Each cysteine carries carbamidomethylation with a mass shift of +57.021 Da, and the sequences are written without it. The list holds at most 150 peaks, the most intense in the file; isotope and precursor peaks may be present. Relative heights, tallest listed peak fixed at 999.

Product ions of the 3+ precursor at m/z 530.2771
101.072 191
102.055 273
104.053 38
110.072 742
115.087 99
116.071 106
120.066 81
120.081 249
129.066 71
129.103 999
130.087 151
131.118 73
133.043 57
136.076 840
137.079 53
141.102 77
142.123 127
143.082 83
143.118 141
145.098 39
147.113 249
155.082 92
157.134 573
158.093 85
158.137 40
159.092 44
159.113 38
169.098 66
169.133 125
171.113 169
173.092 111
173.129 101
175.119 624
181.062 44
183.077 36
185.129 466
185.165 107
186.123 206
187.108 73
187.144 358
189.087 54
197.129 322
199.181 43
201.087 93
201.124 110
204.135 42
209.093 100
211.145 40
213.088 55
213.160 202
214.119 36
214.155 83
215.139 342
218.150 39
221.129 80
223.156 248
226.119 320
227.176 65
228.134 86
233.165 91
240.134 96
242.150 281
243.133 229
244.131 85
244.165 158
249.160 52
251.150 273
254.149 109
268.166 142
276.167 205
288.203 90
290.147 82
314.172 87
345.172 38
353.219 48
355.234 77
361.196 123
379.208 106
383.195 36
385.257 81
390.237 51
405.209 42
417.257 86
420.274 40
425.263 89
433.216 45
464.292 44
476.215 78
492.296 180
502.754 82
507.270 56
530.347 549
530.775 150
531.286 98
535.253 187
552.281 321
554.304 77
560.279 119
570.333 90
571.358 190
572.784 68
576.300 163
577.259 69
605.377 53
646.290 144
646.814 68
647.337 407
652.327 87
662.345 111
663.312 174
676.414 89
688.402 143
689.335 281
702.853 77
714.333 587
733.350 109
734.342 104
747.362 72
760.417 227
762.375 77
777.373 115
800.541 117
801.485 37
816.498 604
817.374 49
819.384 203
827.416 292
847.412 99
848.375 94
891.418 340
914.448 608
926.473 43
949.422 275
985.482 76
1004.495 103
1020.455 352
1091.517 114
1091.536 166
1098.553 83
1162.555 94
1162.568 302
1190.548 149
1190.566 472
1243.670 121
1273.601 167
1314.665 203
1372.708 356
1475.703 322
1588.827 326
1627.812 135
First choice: LAIEASLNDEEKTR
Est. probability: 99%
Modifications: none | Precursor mass error: -0.6 ppm | Bond coverage: 9 of 13 | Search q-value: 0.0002 | Source protein: Cilia- and flagella-associated protein 36 (Tb10.70.1130, Q38B23) | Protein positions: 147-160 | Protein's organism: Trypanosoma brucei | Order taken from the database: L1-A2, I3-E4, E10-K12
Annotated peaks: 175.119: y1; 276.167: y2; 662.345: y5; 777.373: y6; 891.418: y7; 1004.495: y8; 502.754: y8(2+); 1091.536: y9; 1162.568: y10; 702.853: y12(2+); 185.129: b2; 158.093: y1-NH3; 572.784: y10-H2O(2+); 1273.601: y11-H2O; 157.134: a2; 1588.827: prec; 102.055: E immonium; 158.137: a2 isotope

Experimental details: organism=Trypanosoma brucei. Experimental condition: material: cells; time: bloodstream form. The proteins were cleaved with trypsin. MS used: Q Exactive. Charge deconvolution was applied to those fragments whose charge was readable.